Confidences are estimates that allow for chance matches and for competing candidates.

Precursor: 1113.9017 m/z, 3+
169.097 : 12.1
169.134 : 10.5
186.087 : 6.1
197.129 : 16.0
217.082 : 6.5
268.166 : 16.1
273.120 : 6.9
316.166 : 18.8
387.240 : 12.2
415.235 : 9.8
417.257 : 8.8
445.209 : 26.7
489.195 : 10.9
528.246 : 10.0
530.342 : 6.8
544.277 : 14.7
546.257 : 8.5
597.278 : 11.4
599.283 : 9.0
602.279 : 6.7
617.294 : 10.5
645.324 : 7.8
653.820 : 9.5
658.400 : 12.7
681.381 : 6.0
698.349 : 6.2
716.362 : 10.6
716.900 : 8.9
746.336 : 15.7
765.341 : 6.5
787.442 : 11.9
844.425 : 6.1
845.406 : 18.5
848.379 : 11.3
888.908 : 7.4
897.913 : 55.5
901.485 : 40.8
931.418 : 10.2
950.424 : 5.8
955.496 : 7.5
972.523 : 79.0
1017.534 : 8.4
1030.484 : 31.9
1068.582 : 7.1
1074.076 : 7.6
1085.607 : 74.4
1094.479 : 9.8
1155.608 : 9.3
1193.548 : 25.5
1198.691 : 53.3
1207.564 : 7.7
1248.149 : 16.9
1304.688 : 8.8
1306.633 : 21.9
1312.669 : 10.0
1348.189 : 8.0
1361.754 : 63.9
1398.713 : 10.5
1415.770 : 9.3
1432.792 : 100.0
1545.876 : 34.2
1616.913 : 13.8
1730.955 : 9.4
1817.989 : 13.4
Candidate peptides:
- VPAFETAEGQYLSESNAIAYLLANEQLRGGK | confident
PTMs: none
Elemental formula: C148H231N39O49
Matched intensity: 82%
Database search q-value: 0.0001
Species: Drosophila melanogaster
Measured neutral mass: 3338.683 Da
Peak assignments:
169.097 : 12.1 <internal-PA>
169.134 : 10.5 <a_2>
186.087 : 6.1 <internal-GQ>
197.129 : 16.0 <b_2>
217.082 : 6.5 <internal-SE>
268.166 : 16.1 <b_3>
273.120 : 6.9 <internal-SNA>
316.166 : 18.8 <internal-PAF>
387.240 : 12.2 <a_4>
415.235 : 9.8 <b_4>
417.257 : 8.8 <y_4>
445.209 : 26.7 <internal-PAFE>
489.195 : 10.9 <none>
528.246 : 10.0 <none>
530.342 : 6.8 <y_5>
544.277 : 14.7 <b_5>
546.257 : 8.5 <internal-PAFET>
597.278 : 11.4 <none>
599.283 : 9.0 <none>
602.279 : 6.7 <none>
617.294 : 10.5 <internal-PAFETA>
645.324 : 7.8 <b_6>
653.820 : 9.5 <none>
658.400 : 12.7 <y_6>
681.381 : 6.0 <y_12++>
698.349 : 6.2 <b_7-H2O>
716.362 : 10.6 <b_7>
716.900 : 8.9 <y_13++>
746.336 : 15.7 <none>
765.341 : 6.5 <none>
787.442 : 11.9 <y_7>
844.425 : 6.1 <none>
845.406 : 18.5 <b_8>
848.379 : 11.3 <none>
888.908 : 7.4 <none>
897.913 : 55.5 <none>
901.485 : 40.8 <y_8>
931.418 : 10.2 <none>
950.424 : 5.8 <none>
955.496 : 7.5 <y_9-NH3>
972.523 : 79.0 <y_9>
1017.534 : 8.4 <y_19++>
1030.484 : 31.9 <b_10>
1068.582 : 7.1 <y_10-NH3>
1074.076 : 7.6 <y_20++>
1085.607 : 74.4 <y_10>
1094.479 : 9.8 <none>
1155.608 : 9.3 <y_21++>
1193.548 : 25.5 <b_11>
1198.691 : 53.3 <y_11>
1207.564 : 7.7 <none>
1248.149 : 16.9 <y_23++>
1304.688 : 8.8 <none>
1306.633 : 21.9 <b_12>
1312.669 : 10.0 <y_24++>
1348.189 : 8.0 <y_25++>
1361.754 : 63.9 <y_12>
1398.713 : 10.5 <y_26++>
1415.770 : 9.3 <y_13-NH3>
1432.792 : 100.0 <y_13>
1545.876 : 34.2 <y_14>
1616.913 : 13.8 <y_15>
1730.955 : 9.4 <y_16>
1817.989 : 13.4 <y_17>

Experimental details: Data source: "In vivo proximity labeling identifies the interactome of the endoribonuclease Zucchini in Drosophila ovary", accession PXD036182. The sample analysed here came from Drosophila melanogaster. Ovaries lysed in SDS, acetone precipitated, urea denatured, reduced, alkylated, trypsin digested; biotinylated peptides enriched on streptavidin beads and eluted with acetonitrile/TFA; label-free LC-MS/MS on Orbitrap Eclipse. Proteins were digested with trypsin. Mass spectrometer: Orbitrap Eclipse. Fragmentation method: HCD.